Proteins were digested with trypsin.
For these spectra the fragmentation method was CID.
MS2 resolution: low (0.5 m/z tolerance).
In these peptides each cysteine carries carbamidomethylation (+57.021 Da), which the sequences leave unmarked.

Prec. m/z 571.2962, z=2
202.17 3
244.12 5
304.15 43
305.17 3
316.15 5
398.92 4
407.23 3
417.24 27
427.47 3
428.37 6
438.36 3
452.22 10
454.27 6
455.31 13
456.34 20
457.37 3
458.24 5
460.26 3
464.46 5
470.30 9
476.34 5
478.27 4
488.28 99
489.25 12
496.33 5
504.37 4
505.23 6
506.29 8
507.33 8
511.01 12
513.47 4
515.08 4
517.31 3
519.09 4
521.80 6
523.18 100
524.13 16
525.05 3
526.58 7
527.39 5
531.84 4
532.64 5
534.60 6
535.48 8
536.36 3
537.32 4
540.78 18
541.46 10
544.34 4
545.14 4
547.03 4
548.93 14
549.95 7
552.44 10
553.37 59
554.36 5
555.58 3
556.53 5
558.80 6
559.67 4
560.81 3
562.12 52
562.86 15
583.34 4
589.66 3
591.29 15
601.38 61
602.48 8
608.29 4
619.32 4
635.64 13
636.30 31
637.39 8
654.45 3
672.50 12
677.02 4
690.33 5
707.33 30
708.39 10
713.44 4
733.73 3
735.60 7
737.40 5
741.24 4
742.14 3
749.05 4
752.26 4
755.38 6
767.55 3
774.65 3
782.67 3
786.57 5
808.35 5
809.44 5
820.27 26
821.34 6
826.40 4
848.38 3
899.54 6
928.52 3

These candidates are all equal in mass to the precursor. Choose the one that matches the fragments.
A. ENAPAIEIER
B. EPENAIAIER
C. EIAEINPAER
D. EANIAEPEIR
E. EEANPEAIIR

(B)
Matches among the b and y ions: 4 for A, 11 for B, 5 for C, 3 for D and 5 for E.

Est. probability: 99%
Fragment matches: 523.18 is b5-H2O, 488.28 is y4, 601.38 is y5, 562.12 is parent-H2O²⁺, 304.15 is y2, 636.30 is b6-H2O, 707.33 is b7-H2O, 417.24 is y3, 524.13 is b5-H2O iso1, 672.50 is y6, 489.25 is y4 iso1, 452.22 is b4-H2O, 708.39 is b7-H2O iso1, 470.30 is y4-H2O or b4, 602.48 is y5 iso1, 637.39 is b6-H2O iso1, 583.34 is y5-H2O